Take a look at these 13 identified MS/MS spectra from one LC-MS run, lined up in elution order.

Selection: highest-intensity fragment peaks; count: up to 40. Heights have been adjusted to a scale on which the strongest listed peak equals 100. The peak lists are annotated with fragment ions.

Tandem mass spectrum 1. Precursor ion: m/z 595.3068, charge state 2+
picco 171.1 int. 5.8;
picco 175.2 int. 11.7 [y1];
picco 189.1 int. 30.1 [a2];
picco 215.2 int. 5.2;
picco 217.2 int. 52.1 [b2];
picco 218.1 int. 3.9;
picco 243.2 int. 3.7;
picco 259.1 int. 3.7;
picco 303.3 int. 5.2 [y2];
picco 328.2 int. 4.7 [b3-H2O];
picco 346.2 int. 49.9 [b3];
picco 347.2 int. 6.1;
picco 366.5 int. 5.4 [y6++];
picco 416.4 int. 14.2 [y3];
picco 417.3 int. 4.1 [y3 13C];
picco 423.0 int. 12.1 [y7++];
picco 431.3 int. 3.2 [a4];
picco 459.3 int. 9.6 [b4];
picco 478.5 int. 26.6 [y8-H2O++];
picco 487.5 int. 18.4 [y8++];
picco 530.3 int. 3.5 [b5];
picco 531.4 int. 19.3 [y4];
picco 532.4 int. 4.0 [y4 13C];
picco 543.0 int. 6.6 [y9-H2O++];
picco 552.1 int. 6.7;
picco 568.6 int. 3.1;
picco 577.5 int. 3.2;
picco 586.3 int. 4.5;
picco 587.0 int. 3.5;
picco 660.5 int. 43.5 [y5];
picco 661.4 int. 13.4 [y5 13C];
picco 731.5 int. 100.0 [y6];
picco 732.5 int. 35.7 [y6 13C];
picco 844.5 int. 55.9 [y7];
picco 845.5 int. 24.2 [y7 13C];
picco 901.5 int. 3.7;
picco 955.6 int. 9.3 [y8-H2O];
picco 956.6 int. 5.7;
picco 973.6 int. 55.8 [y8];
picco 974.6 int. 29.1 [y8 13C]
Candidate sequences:
* SEELAEDIKR, near certain
Calculated mass: 1188.5986 Da
Bonds covered: 8 of 9
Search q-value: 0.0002

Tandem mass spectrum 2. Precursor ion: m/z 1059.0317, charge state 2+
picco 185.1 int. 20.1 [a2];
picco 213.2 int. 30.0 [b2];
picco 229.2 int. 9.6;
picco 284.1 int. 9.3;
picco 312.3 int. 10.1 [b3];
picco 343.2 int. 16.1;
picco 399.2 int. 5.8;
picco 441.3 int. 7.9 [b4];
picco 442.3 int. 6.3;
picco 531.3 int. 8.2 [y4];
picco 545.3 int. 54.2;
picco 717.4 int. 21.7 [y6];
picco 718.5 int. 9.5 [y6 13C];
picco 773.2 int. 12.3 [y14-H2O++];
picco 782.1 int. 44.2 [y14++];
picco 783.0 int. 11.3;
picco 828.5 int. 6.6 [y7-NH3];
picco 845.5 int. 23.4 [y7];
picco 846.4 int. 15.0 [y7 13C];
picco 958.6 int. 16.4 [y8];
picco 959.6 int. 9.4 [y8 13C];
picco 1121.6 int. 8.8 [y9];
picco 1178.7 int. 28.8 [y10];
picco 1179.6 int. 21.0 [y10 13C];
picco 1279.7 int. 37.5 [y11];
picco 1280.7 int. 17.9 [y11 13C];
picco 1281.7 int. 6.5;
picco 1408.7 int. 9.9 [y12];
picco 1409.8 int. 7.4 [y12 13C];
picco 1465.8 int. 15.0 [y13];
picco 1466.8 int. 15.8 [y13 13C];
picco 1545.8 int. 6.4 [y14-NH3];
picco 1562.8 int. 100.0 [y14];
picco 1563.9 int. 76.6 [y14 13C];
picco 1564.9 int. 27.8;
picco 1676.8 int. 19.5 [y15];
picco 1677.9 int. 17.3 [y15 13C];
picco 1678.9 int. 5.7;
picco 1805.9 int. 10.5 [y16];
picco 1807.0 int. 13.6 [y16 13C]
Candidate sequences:
* VIVENPGETGYIQGEQVER, near certain
Calculated mass: 2116.0437 Da
Bonds covered: 13 of 18
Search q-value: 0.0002

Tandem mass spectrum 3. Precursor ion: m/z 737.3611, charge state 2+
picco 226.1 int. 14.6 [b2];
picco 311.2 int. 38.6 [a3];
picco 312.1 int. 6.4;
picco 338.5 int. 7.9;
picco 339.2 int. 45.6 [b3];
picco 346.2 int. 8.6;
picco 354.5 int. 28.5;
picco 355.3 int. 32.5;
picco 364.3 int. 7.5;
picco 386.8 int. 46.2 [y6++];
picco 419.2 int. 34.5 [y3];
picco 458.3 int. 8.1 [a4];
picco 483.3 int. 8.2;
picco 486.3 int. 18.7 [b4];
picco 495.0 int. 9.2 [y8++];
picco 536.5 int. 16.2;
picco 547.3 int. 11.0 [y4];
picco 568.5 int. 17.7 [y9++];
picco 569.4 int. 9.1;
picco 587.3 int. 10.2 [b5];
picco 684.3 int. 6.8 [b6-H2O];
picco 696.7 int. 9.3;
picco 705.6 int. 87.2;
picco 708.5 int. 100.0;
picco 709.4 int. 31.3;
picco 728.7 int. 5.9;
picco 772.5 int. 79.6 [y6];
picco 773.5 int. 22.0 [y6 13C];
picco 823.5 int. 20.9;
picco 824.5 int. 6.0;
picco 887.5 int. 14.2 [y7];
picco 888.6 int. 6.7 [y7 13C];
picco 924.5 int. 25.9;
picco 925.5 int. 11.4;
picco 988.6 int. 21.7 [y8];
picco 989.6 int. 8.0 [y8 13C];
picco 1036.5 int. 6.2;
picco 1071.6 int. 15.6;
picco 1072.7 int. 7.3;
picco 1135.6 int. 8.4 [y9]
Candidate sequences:
* (-17.03)-QNIFTDPQKPM(+15.99)R, near certain
Calculated mass: 1472.7082 Da
Bonds covered: 7 of 11
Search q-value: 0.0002

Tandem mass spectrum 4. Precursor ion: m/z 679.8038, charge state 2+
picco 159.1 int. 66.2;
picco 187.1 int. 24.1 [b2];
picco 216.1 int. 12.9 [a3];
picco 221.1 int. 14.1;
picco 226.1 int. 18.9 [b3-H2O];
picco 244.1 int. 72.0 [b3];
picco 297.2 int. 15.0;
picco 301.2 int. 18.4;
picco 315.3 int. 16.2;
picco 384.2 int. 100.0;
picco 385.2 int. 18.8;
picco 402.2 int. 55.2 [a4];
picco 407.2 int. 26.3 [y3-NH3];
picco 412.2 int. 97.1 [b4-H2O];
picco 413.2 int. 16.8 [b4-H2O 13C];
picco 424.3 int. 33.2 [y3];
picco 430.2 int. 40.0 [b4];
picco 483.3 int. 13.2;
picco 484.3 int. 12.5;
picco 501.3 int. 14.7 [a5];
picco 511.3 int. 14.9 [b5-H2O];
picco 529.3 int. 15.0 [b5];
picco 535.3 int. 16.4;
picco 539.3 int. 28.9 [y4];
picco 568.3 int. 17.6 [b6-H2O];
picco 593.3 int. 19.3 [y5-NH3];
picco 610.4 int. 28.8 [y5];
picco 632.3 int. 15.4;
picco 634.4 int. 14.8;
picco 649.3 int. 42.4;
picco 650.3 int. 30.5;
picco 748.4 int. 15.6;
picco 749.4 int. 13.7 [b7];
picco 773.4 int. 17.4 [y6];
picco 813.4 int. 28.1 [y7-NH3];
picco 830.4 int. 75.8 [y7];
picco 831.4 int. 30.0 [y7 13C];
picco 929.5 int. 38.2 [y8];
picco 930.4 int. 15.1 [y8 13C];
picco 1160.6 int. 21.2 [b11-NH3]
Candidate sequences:
* EGGWVGYADKNY, near certain
Calculated mass: 1357.5939 Da
Bonds covered: 8 of 11
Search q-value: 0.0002

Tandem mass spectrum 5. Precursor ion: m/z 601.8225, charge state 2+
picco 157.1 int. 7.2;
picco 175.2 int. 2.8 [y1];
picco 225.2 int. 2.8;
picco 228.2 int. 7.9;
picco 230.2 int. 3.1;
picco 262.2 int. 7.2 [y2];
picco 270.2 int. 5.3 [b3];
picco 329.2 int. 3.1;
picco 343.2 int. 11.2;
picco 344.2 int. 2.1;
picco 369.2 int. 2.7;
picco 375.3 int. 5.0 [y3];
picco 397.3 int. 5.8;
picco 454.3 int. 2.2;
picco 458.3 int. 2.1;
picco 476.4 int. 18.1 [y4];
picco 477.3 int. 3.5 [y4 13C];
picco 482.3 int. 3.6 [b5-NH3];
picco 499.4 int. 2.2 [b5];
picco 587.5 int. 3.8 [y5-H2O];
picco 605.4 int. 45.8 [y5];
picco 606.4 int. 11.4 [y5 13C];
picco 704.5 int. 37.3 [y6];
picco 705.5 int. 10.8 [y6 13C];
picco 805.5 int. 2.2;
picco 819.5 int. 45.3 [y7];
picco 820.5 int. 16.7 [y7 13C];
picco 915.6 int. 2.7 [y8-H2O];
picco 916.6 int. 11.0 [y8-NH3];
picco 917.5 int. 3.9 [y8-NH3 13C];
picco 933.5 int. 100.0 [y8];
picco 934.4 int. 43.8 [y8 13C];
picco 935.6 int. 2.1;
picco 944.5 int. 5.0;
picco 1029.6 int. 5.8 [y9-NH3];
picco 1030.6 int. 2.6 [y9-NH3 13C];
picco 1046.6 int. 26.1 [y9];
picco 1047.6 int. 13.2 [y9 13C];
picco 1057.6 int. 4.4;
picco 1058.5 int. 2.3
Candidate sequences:
* GVINDVETISR, near certain
Calculated mass: 1201.6303 Da
Bonds covered: 9 of 10
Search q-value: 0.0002

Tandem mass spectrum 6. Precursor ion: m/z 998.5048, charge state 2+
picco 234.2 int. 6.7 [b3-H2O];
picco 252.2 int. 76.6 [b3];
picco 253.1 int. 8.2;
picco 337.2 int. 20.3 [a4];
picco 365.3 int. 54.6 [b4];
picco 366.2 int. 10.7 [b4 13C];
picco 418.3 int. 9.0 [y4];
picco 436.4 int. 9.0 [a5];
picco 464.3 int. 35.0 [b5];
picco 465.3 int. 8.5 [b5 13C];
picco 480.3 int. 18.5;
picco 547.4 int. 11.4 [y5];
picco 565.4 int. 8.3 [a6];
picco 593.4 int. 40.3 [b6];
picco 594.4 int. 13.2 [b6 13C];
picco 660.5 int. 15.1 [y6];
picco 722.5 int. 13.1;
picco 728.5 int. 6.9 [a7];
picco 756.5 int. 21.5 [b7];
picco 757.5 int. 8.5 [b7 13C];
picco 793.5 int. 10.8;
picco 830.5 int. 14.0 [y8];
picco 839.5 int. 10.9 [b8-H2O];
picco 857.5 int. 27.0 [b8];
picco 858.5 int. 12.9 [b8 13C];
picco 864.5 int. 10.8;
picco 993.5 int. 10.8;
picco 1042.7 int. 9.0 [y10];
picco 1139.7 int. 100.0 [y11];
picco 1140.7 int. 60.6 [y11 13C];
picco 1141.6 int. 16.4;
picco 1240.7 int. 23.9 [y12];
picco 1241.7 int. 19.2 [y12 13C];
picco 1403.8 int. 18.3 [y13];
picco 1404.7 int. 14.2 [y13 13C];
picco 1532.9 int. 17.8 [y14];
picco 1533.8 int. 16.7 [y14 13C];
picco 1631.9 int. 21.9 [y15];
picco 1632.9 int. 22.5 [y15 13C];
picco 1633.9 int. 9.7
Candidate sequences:
* GGHIVEYTPPDAVIEAAEK, near certain
Calculated mass: 1994.9949 Da
Bonds covered: 11 of 18
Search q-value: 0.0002

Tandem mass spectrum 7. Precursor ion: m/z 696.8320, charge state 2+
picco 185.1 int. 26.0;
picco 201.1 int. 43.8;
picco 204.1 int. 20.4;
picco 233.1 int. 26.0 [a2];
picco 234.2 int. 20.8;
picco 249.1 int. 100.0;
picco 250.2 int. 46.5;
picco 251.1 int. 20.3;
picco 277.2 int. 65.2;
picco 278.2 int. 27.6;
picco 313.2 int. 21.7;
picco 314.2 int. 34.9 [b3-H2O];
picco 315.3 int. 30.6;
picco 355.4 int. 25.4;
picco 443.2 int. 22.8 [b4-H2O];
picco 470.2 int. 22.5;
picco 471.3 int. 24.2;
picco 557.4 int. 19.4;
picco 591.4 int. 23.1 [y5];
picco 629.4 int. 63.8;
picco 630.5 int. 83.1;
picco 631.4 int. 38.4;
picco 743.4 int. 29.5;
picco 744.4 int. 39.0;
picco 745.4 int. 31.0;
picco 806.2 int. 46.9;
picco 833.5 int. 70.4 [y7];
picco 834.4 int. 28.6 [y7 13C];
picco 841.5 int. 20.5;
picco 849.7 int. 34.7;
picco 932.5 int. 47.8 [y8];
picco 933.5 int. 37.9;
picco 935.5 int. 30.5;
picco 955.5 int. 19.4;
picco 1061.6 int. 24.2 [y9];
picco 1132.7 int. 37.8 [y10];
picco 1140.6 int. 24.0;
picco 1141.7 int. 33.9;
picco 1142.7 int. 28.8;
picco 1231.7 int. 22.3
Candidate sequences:
* EMAEVELDELSK, near certain
Calculated mass: 1391.6490 Da
Bonds covered: 5 of 11
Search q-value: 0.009

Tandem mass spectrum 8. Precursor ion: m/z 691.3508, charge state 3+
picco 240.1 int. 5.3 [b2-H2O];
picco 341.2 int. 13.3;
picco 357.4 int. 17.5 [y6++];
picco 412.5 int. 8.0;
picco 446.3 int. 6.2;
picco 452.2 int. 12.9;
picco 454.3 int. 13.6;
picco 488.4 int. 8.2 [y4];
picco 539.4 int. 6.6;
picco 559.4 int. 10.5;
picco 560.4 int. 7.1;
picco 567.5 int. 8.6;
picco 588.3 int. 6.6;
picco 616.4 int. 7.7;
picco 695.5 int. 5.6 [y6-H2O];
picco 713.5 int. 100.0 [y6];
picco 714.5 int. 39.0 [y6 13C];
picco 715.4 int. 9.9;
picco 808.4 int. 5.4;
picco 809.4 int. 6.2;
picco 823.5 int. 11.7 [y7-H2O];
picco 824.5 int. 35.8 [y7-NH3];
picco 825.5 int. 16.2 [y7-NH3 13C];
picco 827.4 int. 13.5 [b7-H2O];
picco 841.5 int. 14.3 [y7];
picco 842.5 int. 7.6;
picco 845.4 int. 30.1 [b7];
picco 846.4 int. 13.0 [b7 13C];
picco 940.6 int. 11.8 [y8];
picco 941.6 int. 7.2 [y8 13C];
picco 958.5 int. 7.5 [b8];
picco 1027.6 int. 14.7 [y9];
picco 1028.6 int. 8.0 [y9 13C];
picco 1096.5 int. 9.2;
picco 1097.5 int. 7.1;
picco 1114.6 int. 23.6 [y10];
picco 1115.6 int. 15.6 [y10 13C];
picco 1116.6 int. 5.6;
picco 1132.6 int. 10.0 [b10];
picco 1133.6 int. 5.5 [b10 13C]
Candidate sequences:
* EKIEDDDLSSVQPQDLLK, very likely
Calculated mass: 2071.0321 Da
Bonds covered: 7 of 17
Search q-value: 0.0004

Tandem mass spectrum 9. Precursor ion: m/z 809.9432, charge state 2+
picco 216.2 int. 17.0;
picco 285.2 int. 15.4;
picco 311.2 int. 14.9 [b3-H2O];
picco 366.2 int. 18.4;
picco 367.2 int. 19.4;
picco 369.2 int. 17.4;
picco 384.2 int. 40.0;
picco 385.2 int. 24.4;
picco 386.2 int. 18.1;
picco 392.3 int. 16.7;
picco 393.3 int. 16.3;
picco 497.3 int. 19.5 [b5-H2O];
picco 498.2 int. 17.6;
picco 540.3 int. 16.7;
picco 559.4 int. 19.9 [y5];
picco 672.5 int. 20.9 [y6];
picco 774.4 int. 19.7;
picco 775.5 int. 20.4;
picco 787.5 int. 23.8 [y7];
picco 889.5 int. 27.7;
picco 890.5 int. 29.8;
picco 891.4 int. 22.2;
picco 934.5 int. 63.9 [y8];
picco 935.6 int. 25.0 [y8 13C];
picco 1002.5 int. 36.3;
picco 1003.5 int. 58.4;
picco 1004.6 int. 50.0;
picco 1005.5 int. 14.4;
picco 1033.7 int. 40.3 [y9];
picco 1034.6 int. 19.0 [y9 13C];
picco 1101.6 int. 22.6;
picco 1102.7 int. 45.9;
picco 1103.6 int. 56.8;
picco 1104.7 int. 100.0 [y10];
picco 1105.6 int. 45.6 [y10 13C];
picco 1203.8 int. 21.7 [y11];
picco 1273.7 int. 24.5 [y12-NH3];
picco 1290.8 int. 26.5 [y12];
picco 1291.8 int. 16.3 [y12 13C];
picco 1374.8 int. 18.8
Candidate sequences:
* ISQSVAVFDINNLAK, near certain
Calculated mass: 1617.8726 Da
Bonds covered: 8 of 14
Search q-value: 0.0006

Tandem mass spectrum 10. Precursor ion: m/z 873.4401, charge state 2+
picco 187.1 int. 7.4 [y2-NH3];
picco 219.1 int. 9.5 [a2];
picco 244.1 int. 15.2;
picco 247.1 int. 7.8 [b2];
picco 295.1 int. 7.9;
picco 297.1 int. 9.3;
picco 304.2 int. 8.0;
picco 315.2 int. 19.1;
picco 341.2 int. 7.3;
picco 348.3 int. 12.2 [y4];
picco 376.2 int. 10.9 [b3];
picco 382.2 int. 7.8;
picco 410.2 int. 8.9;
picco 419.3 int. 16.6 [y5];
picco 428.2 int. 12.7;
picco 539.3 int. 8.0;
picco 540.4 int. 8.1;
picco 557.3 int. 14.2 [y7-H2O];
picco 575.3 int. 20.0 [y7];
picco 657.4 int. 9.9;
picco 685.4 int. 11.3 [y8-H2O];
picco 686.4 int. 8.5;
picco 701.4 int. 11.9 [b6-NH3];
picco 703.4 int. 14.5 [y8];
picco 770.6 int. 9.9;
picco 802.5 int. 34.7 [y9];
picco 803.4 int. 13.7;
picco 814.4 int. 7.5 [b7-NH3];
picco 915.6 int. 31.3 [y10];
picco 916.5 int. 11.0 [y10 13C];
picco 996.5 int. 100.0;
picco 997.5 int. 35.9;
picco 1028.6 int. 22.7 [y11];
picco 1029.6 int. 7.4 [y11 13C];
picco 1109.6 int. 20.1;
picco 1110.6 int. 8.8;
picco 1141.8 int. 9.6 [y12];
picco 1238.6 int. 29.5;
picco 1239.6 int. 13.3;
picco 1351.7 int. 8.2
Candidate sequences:
* DMENDLLIVQGVAGSGK, near certain
Calculated mass: 1744.8665 Da
Bonds covered: 10 of 16
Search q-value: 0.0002

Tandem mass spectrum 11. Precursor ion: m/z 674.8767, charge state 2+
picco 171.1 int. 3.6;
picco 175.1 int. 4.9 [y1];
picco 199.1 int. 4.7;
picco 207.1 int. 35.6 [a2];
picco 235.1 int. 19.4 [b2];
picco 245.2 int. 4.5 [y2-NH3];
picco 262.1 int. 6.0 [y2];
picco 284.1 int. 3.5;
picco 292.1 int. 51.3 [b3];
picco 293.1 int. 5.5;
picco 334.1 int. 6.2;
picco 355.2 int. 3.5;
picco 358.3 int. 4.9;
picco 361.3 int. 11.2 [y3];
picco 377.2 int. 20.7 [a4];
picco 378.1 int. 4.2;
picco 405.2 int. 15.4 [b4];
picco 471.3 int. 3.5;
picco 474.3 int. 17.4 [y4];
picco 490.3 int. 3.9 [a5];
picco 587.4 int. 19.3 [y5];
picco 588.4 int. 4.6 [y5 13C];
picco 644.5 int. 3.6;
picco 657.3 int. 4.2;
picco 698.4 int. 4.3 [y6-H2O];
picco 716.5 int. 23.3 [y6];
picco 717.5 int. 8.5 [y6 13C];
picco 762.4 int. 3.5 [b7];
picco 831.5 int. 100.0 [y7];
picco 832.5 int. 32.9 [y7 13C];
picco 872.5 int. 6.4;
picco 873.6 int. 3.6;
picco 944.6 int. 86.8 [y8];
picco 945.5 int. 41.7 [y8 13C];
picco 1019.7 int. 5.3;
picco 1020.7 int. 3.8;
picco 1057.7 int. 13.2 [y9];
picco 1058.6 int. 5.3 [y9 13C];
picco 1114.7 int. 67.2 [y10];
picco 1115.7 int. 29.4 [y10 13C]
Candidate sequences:
* AYGLIDEIIVSR, near certain
Calculated mass: 1347.7398 Da
Bonds covered: 10 of 11
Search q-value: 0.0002

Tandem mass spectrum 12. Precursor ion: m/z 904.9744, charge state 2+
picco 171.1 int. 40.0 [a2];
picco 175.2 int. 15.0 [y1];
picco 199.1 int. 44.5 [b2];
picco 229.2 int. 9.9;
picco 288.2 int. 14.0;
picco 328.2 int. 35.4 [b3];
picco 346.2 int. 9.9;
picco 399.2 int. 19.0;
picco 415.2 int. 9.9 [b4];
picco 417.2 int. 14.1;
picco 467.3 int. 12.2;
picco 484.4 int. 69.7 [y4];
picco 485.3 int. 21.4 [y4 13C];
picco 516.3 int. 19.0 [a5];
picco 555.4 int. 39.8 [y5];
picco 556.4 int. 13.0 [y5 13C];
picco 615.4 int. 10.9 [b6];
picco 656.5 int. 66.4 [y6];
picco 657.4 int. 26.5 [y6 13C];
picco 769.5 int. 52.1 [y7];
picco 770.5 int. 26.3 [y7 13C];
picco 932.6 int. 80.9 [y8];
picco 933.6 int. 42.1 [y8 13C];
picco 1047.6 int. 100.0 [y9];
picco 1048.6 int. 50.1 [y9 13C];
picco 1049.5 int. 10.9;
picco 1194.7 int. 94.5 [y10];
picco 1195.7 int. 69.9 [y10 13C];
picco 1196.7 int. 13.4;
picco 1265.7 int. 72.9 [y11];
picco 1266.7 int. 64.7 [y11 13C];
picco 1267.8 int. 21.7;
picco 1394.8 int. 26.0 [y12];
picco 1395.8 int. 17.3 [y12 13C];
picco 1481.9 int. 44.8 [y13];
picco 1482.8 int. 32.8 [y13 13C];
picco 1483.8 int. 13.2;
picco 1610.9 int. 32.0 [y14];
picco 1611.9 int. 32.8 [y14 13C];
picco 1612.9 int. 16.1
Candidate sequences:
* VVESEAFDYLTAPIVR, near certain
Calculated mass: 1807.9356 Da
Bonds covered: 12 of 15
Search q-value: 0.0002

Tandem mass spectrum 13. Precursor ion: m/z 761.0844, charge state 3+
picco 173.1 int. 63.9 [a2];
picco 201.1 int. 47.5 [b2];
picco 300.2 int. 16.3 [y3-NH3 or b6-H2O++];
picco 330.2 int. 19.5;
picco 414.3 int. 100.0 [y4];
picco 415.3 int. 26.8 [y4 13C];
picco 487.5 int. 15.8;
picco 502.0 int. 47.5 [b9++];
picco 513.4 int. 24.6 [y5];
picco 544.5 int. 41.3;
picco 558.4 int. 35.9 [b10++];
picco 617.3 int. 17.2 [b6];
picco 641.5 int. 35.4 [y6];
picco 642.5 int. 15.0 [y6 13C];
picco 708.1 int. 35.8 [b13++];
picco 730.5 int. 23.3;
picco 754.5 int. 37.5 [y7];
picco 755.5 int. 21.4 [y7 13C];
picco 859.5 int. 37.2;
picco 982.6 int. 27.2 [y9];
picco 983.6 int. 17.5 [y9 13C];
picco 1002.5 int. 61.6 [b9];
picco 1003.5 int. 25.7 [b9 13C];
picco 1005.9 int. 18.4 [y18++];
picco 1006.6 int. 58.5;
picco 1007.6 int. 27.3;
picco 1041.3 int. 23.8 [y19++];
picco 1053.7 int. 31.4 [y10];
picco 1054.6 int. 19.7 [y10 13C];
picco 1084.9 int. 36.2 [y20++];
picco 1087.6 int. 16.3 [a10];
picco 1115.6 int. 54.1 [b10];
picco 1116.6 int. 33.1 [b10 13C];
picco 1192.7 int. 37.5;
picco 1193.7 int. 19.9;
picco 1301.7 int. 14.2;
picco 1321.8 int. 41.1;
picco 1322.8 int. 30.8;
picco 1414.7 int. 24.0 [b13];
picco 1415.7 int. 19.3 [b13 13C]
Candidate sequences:
* ISADTERDNILADLLQVPVAK, near certain
Calculated mass: 2280.2325 Da
Bonds covered: 13 of 20
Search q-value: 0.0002

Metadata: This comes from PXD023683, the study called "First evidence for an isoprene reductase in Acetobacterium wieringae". Sample conditions: organism: enrichment culture (Acetobacterium wieringae and Comamonas sp.); material: cells; medium: H2/bicarbonate minimal medium; treatment: no isoprene; time: 10 days. Proteins were subjected to digestion with trypsin. Instrument and fragmentation method: Orbitrap Fusion Lumos, HCD. Fragment tolerance: 0.5 m/z.